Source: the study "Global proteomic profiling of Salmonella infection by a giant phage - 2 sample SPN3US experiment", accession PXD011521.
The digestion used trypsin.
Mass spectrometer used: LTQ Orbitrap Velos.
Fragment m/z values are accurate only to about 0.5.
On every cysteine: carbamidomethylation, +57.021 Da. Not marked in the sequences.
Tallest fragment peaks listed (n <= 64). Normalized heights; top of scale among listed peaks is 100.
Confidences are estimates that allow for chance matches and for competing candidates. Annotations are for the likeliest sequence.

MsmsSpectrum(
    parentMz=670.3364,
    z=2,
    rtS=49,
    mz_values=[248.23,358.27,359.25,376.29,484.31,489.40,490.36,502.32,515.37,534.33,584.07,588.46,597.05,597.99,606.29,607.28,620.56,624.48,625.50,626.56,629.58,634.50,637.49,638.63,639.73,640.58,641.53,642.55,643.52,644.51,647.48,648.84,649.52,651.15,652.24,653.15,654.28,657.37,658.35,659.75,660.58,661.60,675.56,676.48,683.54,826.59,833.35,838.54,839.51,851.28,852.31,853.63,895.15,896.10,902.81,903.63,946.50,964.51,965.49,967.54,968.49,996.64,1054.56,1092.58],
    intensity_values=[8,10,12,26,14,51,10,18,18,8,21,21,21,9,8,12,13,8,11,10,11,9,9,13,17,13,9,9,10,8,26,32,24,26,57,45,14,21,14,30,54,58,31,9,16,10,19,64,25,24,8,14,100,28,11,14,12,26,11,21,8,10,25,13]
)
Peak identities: y2 +TK at 248.23, y3 +Q at 376.29, y4 +I at 489.40, y5 +V at 588.46, y6 +S at 675.56, y7 +Y at 838.54, y8 +E at 967.54, y9 +S at 1054.56, b5 at 502.32, b9 at 964.51, b10 +Q at 1092.58, y3-H2O at 358.27, y3-NH3 at 359.25, b5-H2O at 484.31, b8-H2O at 833.35, b9-H2O at 946.50, p-H2O++ at 661.60, y4 M+1 at 490.36, y6 M+1 at 676.48, y7 M+1 at 839.51, b9 M+1 at 965.49, y8 M+1 at 968.49
Best hit: GDLSEYSVIQTK
Estimated confidence: secure
Chemical formula: C58H94N14O22
Monoisotopic mass: 1338.6667 Da
Error: -6.3 ppm
Matched intensity: 37%
Neutral mass: 1338.658 Da
Order taken from the database: G1-L3, T11-K12